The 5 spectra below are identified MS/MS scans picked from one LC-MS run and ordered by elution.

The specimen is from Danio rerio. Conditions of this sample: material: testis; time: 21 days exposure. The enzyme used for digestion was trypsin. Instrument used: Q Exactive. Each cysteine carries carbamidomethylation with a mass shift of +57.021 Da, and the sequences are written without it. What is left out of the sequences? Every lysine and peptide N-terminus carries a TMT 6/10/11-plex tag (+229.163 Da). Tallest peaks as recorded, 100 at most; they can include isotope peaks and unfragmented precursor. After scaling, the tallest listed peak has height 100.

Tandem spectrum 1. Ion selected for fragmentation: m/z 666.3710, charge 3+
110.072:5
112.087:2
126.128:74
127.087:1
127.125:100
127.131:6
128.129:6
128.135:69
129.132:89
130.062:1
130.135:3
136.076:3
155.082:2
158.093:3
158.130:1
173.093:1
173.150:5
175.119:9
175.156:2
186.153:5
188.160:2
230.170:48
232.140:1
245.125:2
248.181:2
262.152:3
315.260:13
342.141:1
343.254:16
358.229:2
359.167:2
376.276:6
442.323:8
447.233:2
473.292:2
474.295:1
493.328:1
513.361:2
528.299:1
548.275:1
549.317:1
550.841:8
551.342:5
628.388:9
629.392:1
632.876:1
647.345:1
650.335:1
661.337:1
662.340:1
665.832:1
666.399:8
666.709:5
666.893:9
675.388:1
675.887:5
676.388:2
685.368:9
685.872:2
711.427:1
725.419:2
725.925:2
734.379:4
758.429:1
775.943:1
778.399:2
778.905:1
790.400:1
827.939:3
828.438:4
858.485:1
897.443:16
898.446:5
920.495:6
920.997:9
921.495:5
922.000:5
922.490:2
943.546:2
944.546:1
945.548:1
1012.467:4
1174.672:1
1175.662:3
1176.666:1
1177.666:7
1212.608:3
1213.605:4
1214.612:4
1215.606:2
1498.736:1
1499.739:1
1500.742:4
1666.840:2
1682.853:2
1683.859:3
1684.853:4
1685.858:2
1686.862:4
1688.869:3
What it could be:
1. IVADKDYSVTANSR: 99%
Fragment matches:
ion	m/z
imm. R-NH3	112.087
tag reporter	126.128
tag reporter	127.125
tag reporter	127.131
tag reporter	128.129
tag reporter	128.135
tag reporter	129.132
tag reporter	130.135
imm. Y	136.076
TA-H2O internal	155.082
y1-NH3	158.093
TA internal	173.093
y1	175.119
cleaved tag	230.170
y2-NH3	245.125
y2	262.152
a1	315.260
b1	343.254
y3-NH3	359.167
b2	442.323
y4	447.233
DK internal	473.292
b5++	493.328
b3	513.361
y5	548.275
b6++	550.841
b6++ 13C	551.342
b4	628.388
b4 13C	629.392
y6	647.345
b8++	675.887
b8++ 13C	676.388
y10++	685.368
y10++ 13C	685.872
b9++	725.419
b9++ 13C	725.925
y7	734.379
b10++	775.943
y12++	778.399
y12++ 13C	778.905
y13++	827.939
y13++ 13C	828.438
y8	897.443
y8 13C	898.446
y9	1012.467

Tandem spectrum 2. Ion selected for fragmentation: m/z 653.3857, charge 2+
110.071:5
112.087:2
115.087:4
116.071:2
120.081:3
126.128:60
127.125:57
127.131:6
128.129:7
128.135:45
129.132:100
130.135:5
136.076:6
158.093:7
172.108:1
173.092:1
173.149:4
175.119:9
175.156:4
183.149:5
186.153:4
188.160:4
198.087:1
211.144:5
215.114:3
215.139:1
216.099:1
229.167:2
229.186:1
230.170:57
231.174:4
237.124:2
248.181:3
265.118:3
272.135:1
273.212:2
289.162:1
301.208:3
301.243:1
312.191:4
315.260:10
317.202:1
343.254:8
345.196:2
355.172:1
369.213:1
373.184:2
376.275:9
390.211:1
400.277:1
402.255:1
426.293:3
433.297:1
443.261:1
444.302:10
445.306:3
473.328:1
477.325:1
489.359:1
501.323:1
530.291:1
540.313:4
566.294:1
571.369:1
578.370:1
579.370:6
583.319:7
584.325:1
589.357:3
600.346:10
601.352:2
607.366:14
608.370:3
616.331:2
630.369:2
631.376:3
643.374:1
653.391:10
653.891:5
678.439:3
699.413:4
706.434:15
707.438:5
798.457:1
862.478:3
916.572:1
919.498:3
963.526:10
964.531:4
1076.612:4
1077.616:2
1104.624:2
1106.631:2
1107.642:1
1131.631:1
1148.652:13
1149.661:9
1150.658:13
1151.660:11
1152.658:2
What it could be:
1. ITYVPLTGGR: 99%
Fragment matches:
ion	m/z
imm. R-NH3	112.087
tag reporter	126.128
tag reporter	127.125
tag reporter	127.131
tag reporter	128.129
tag reporter	128.135
tag reporter	129.132
tag reporter	130.135
imm. Y	136.076
y1-NH3	158.093
y1	175.119
TGG-H2O internal	198.087
y2-NH3	215.114
TGG internal	216.099
cleaved tag	230.170
cleaved tag 13C	231.174
y3-NH3	272.135
y3	289.162
PLT internal	312.191
a1	315.260
b1	343.254
PLTG internal	369.213
y4-NH3	373.184
y4	390.211
b2-H2O	426.293
b2	444.302
b2 13C	445.306
a3	579.370
y6-NH3	583.319
y6-NH3 13C	584.325
b3-H2O	589.357
y6	600.346
y6 13C	601.352
b3	607.366
b3 13C	608.370
p++	653.391
p++ 13C	653.891
a4	678.439
y7	699.413
b4	706.434
b4 13C	707.438
y8	862.478
b6	916.572
y9	963.526
y9 13C	964.531

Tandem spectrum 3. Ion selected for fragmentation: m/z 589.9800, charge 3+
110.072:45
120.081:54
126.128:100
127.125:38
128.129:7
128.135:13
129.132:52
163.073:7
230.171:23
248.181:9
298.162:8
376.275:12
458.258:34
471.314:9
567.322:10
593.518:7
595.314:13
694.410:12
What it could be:
1. NNHFGFGAGNFK: 90%
Fragment matches:
ion	m/z
imm. H	110.072
imm. F	120.081
tag reporter	126.128
tag reporter	127.125
tag reporter	128.129
tag reporter	128.135
tag reporter	129.132
cleaved tag	230.171
b3++	298.162
y1	376.275
b2	458.258
a3	567.322
b3	595.314
y4	694.410

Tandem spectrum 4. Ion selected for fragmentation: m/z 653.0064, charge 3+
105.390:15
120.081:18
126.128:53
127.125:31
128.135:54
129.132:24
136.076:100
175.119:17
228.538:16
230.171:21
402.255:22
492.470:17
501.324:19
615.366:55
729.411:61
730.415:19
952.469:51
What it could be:
1. TAVNNYIGSLNWGYR: 90%
Fragment matches:
ion	m/z
tag reporter	126.128
tag reporter	127.125
tag reporter	128.135
tag reporter	129.132
imm. Y	136.076
y1	175.119
cleaved tag	230.171
b2	402.255
b3	501.324
b4	615.366
b5	729.411
b5 13C	730.415
y8	952.469

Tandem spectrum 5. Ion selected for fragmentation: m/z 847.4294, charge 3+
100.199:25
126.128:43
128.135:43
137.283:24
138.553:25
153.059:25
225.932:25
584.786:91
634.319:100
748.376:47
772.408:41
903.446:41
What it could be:
1. EENLGMHQVLDQTLQELNSL: 90%
Fragment matches:
ion	m/z
tag reporter	126.128
tag reporter	128.135
b8++	584.786
b9++	634.319
b11++	748.376
b5	772.408
b6	903.446